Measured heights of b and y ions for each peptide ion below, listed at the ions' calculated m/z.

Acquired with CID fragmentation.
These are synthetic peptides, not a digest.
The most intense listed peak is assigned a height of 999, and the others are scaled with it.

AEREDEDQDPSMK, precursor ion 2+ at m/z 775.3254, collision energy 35
278.153[24] (y2)
353.165[1] (y6 2+)
357.188[14] (b3)
365.185[28] (y3)
462.238[604] (y4)
475.200[1] (y8 2+)
486.231[11] (b4)
487.197[3] (b8 2+)
544.710[7] (b9 2+)
577.265[11] (y5)
601.258[78] (b5)
636.752[8] (b11 2+)
675.286[50] (y11 2+)
702.273[18] (b12 2+)
705.324[90] (y6)
730.300[46] (b6)
820.351[30] (y7)
845.327[195] (b7)
949.393[51] (y8)
973.386[29] (b8)
1064.420[12] (y9)
1088.413[999] (b9)
1185.465[3] (b10)
1193.463[7] (y10)
1272.497[18] (b11)
1403.538[30] (b12)

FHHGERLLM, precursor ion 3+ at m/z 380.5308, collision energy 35
143.071[1] (b2 2+)
150.058[165] (y1)
211.600[15] (b3 2+)
240.111[5] (b4 2+)
263.142[20] (y2)
285.135[115] (b2)
304.632[18] (b5 2+)
331.189[162] (y5 2+)
359.699[15] (y6 2+)
376.226[1] (y3)
422.194[60] (b3)
428.229[84] (y7 2+)
439.225[260] (b7 2+)
479.215[56] (b4)
495.767[999] (b8 2+)
496.758[332] (y8 2+)
532.328[21] (y4)
608.258[3] (b5)
661.370[8] (y5)
718.392[28] (y6)
764.359[1] (b6)
855.451[2] (y7)
877.443[10] (b7)

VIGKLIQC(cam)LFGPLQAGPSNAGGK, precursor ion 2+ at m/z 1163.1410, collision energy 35
332.193[22] (y4)
398.276[49] (b4)
446.236[47] (y5)
511.360[122] (b5)
533.268[31] (y6)
548.791[4] (y12 2+)
577.302[9] (y13 2+)
615.357[11] (b11 2+)
624.444[186] (b6)
630.321[185] (y7)
687.342[551] (y8)
707.378[14] (y15 2+)
720.426[13] (b13 2+)
752.503[135] (b7)
758.379[439] (y9)
784.455[28] (b14 2+)
787.393[20] (y16 2+)
848.484[10] (b16 2+)
851.422[25] (y17 2+)
886.438[153] (y10)
897.011[15] (b17 2+)
907.965[16] (y18 2+)
912.534[136] (b8)
940.527[30] (b18 2+)
964.507[16] (y19 2+)
997.548[51] (b19 2+)
999.522[75] (y11)
1025.618[331] (b9)
1028.554[161] (y20 2+)
1057.065[259] (y21 2+)
1061.578[43] (b21 2+)
1090.088[43] (b22 2+)
1096.575[616] (y12)
1113.607[59] (y22 2+)
1153.596[999] (y13)
1172.686[240] (b10)
1229.708[361] (b11)
1300.664[568] (y14)
1326.760[30] (b12)
1413.749[305] (y15)
1439.844[214] (b13)
1567.903[317] (b14)
1573.779[342] (y16)
1638.940[321] (b15)
1695.961[122] (b16)
1701.838[263] (y17)
1793.014[9] (b17)
1814.922[127] (y18)
1880.046[14] (b18)
1928.006[88] (y19)
1994.089[30] (b19)

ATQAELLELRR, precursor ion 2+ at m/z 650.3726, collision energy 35
301.151[109] (b3)
331.220[45] (y2)
372.188[170] (b4)
400.261[577] (y6 2+)
444.304[691] (y3)
464.782[77] (y7 2+)
500.301[162] (y8 2+)
501.230[169] (b5)
563.317[24] (b10 2+)
564.330[131] (y9 2+)
573.347[198] (y4)
614.314[243] (b6)
614.854[243] (y10 2+)
686.431[171] (y5)
727.398[90] (b7)
799.515[391] (y6)
856.441[145] (b8)
928.557[109] (y7)
969.525[34] (b9)
999.595[96] (y8)
1125.626[999] (b10)
1127.653[51] (y9)

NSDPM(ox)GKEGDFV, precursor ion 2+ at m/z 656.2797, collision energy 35
202.082[114] (b2)
265.155[157] (y2)
317.109[130] (b3)
376.185[2] (y7 2+)
380.182[10] (y3)
414.162[20] (b4)
437.203[16] (y4)
438.182[7] (b8 2+)
449.702[16] (y8 2+)
466.693[34] (b9 2+)
498.229[999] (y9 2+)
524.206[172] (b10 2+)
555.742[292] (y10 2+)
561.197[154] (b5)
566.246[175] (y5)
597.740[802] (b11 2+)
599.258[73] (y11 2+)
618.219[43] (b6)
694.341[29] (y6)
746.314[75] (b7)
751.362[196] (y7)
875.356[71] (b8)
898.398[35] (y8)
932.378[36] (b9)
995.450[695] (y9)
1047.405[305] (b10)
1110.477[128] (y10)
1194.473[32] (b11)
1197.509[3] (y11)

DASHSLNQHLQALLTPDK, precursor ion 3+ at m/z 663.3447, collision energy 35
187.071[3] (b2)
206.085[14] (b4 2+)
262.140[66] (y2)
274.103[17] (b3)
287.166[8] (y5 2+)
306.143[11] (b6 2+)
359.193[492] (y3)
363.164[28] (b7 2+)
379.226[36] (y7 2+)
411.162[104] (b4)
427.194[32] (b8 2+)
443.256[36] (y8 2+)
460.240[254] (y4)
495.723[710] (b9 2+)
498.194[104] (b5)
499.798[47] (y9 2+)
552.265[413] (b10 2+)
568.327[237] (y10 2+)
573.324[194] (y5)
611.278[105] (b6)
616.294[517] (b11 2+)
632.356[281] (y11 2+)
651.813[846] (b12 2+)
686.408[191] (y6)
689.378[150] (y12 2+)
708.355[583] (b13 2+)
725.321[100] (b7)
745.920[275] (y13 2+)
757.445[417] (y7)
764.897[399] (b14 2+)
789.436[999] (y14 2+)
815.421[322] (b15 2+)
853.380[302] (b8)
857.965[281] (y15 2+)
885.504[549] (y8)
901.481[137] (y16 2+)
921.461[139] (b17 2+)
990.439[133] (b9)
998.588[282] (y9)
1103.523[46] (b10)
1135.647[59] (y10)
1231.581[17] (b11)
1263.706[5] (y11)
1302.619[13] (b12)
1377.749[3] (y12)
1415.703[11] (b13)
1490.833[1] (y13)
1528.787[5] (b14)
1577.865[2] (y14)

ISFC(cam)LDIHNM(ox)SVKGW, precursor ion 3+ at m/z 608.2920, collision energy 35
195.610[1] (y3 2+)
201.123[55] (b2)
205.097[3] (y1)
245.145[1] (y4 2+)
262.119[12] (y2)
288.661[1] (y5 2+)
348.192[5] (b3)
362.178[3] (y6 2+)
390.214[21] (y3)
419.200[7] (y7 2+)
489.282[13] (y4)
493.742[9] (b8 2+)
508.222[47] (b4)
544.271[426] (y9 2+)
550.763[16] (b9 2+)
576.314[32] (y5)
601.785[54] (y10 2+)
621.307[8] (b5)
624.281[13] (b10 2+)
658.327[273] (y11 2+)
667.797[2] (b11 2+)
717.331[4] (b12 2+)
723.349[10] (y6)
736.333[102] (b6)
738.342[414] (y12 2+)
781.379[9] (b13 2+)
809.889[6] (b14 2+)
811.876[999] (y13 2+)
837.392[26] (y7)
849.417[7] (b7)
855.392[613] (y14 2+)
974.451[6] (y8)
986.476[4] (b8)
1087.535[12] (y9)
1100.519[2] (b9)
1202.562[2] (y10)
1315.646[1] (y11)
1433.655[2] (b12)

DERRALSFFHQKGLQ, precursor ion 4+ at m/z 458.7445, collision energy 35
147.076[49] (y1)
186.431[1] (b4 3+)
201.093[3] (b3 2+)
210.110[1] (b5 3+)
223.142[1] (y4 2+)
245.077[5] (b2)
247.805[1] (b6 3+)
260.160[4] (y2)
276.816[2] (b7 3+)
279.143[12] (b4 2+)
286.492[1] (y7 3+)
287.171[6] (y5 2+)
314.662[6] (b5 2+)
317.182[3] (y3)
355.701[44] (y6 2+)
364.526[1] (y9 3+)
371.204[5] (b6 2+)
401.178[11] (b3)
402.221[4] (y10 3+)
414.720[22] (b7 2+)
420.548[117] (b10 3+)
425.900[148] (y11 3+)
429.235[16] (y7 2+)
445.277[49] (y4)
463.234[42] (b11 3+)
488.254[91] (b8 2+)
502.769[3] (y8 2+)
505.932[35] (b12 3+)
524.939[131] (b13 3+)
546.285[24] (y9 2+)
557.279[122] (b4)
561.788[626] (b9 2+)
562.634[999] (b14 3+)
573.336[92] (y5)
602.827[7] (y10 2+)
628.316[1] (b5)
630.318[137] (b10 2+)
638.346[12] (y11 2+)
694.347[36] (b11 2+)
710.394[17] (y6)
716.396[1] (y12 2+)
741.400[1] (b6)
758.394[6] (b12 2+)
786.905[1] (b13 2+)
794.447[1] (y13 2+)
828.432[1] (b7)
843.447[1] (b14 2+)
857.463[1] (y7)
975.501[1] (b8)
1004.531[1] (y8)
1122.569[1] (b9)
1204.647[1] (y10)